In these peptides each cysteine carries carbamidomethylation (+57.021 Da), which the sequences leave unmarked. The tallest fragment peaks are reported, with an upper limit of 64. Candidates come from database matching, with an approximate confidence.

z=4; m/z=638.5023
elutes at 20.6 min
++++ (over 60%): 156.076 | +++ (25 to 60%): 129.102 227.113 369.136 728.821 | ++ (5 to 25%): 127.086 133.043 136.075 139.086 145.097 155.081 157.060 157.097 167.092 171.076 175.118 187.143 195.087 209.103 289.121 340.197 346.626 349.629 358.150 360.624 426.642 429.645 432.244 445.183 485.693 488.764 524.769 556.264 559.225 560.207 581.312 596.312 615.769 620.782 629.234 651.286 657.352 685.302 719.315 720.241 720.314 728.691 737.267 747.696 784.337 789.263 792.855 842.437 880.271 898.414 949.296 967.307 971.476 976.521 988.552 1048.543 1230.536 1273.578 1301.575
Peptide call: YGHSDCCSQSEEGRHNCFLAH - 0.99
Mods: only the fixed ones | Elemental formula: C102H147N35O37S3 | Error: -2.3 ppm | Protein match: Alpha-fetoprotein (AFP, P02771) | Stretches of unproven order: Y1-H3, G13-F18
What each peak is: 156.076 is y1, 227.113 is y2, 340.197 is y3, 556.264 is y9^2+, 620.782 is y10^2+, 685.302 is y11^2+, 728.821 is y12^2+, 792.855 is y13^2+, 358.150 is b3, 445.183 is b4, 560.207 is b5, 720.241 is b6, 360.624 is b6^2+, 880.271 is b7, 967.307 is b8, 209.103 is y2-H2O, 720.314 is y12-NH3^2+, 784.337 is y13-NH3^2+, 949.296 is b8-H2O, 167.092 is internal-GH-CO, 195.087 is internal-GH, 133.043 is immonium C(cam), 136.075 is immonium Y

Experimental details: The origin of the sample is Homo sapiens. The sample: clinical group: histologically normal; time: fetal; material: heart; extract: basic reversed-phase peptide fractionation; method: basic reversed-phase fractionation, LTQ Orbitrap Elite; fraction: 13. Peptides were fragmented with HCD.